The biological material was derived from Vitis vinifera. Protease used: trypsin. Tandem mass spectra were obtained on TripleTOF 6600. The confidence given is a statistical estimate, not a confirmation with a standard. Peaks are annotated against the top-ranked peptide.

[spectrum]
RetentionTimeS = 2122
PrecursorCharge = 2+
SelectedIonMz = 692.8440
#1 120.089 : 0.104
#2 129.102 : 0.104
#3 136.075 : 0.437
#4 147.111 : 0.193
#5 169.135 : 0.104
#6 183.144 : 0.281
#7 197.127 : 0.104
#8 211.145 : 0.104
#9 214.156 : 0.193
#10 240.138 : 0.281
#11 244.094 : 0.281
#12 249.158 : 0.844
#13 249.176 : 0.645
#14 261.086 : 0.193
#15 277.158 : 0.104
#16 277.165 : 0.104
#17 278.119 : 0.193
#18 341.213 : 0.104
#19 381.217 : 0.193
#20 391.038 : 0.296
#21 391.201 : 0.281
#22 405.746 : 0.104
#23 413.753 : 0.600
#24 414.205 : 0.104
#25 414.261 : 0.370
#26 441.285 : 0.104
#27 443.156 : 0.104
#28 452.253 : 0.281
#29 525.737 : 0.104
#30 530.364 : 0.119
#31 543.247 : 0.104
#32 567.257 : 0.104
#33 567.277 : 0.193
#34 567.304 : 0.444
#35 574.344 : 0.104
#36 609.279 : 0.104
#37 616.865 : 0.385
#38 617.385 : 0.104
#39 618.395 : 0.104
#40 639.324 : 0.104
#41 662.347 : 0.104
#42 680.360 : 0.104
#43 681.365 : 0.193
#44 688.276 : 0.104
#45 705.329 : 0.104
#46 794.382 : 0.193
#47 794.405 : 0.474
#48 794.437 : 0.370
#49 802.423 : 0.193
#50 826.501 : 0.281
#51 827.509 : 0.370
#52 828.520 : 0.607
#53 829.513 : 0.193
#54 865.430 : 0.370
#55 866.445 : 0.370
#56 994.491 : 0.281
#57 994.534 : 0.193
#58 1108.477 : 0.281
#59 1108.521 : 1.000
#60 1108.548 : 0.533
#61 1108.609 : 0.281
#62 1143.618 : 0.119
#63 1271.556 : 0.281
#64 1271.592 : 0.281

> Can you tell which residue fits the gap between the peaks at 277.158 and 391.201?
Spacing 114.043 -> asparagine (N), residue mass 114.043.

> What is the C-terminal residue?
K, that is, lysine.

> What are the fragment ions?
147.11 y1+, 381.22 y3+, 452.25 y4+, 567.28 y5+, 680.36 y6+, 794.41 y7+, 865.43 y8+, 994.49 y9+, 1108.52 y10+, 1271.59 y11+, 277.16 b2+, 391.20 b3+, 705.33 b6+, 129.10 y1-H2O+, 662.35 y6-H2O+, 688.28 b6-NH3+, 249.16 a2+, 414.21 int ANID, 136.08 imm. Y, 866.45 y8+ iso1

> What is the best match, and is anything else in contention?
{"IYNEANIDASFK": "near certain, 99%"}